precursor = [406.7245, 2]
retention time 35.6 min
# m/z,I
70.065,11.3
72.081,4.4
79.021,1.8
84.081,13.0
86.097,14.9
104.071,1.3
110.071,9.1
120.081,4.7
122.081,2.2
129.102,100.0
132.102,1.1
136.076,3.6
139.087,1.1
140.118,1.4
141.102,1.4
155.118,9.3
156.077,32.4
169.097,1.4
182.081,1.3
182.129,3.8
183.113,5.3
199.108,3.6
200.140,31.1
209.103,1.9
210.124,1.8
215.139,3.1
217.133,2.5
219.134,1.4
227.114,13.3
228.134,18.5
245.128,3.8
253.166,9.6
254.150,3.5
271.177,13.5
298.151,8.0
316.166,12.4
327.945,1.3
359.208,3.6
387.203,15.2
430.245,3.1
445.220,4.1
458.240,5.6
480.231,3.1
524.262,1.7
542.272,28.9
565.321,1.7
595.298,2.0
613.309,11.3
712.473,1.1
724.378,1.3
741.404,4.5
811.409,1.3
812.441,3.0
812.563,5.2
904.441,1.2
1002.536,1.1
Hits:
- AKAPFAAH	99%
PTMs: none
Theoretical neutral mass: 811.4341 Da
Mass error: +0.5 ppm
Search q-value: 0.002
Source protein: Proteasome subunit beta type-2 (PSMB2, P49721)
Order taken from the database: none
Ion assignments:
70.065 immonium P
84.081 immonium K-NH3
110.071 immonium H
120.081 immonium F
141.102 int(AP-CO)
156.077 y1
169.097 int(AP)
182.129 b2-H2O
183.113 b2-NH3
200.140 b2
209.103 y2-H2O
217.133 int(PF-CO)
227.114 y2
245.128 int(PF)
253.166 b3-H2O
254.150 b3-NH3
271.177 b3
298.151 y3
316.166 int(APF)
387.203 int(APFA)
445.220 y4
542.272 y5
613.309 y6
724.378 y7-NH3
741.404 y7
812.441 precursor

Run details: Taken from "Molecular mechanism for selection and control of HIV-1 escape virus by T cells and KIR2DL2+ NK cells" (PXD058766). The study's record names Homo sapiens and Human immunodeficiency virus 1. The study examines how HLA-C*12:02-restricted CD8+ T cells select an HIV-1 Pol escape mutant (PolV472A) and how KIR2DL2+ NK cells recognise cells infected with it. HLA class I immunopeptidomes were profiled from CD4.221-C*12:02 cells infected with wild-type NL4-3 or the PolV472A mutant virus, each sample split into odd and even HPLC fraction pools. Sample conditions: strain: CD4.221-C*12:02; material: B lymphoblastoid cells; treatment: HIV-1 NL4-3 PolV472A infection; genotype: virus Pol V472A mutant; time: 3 days post infection; extract: HLA class I peptides (W6/32 immunoprecipitation); fraction: even fraction pool. Digestion: none; peptides measured without protease treatment. Acquisition instrument: Q Exactive HF.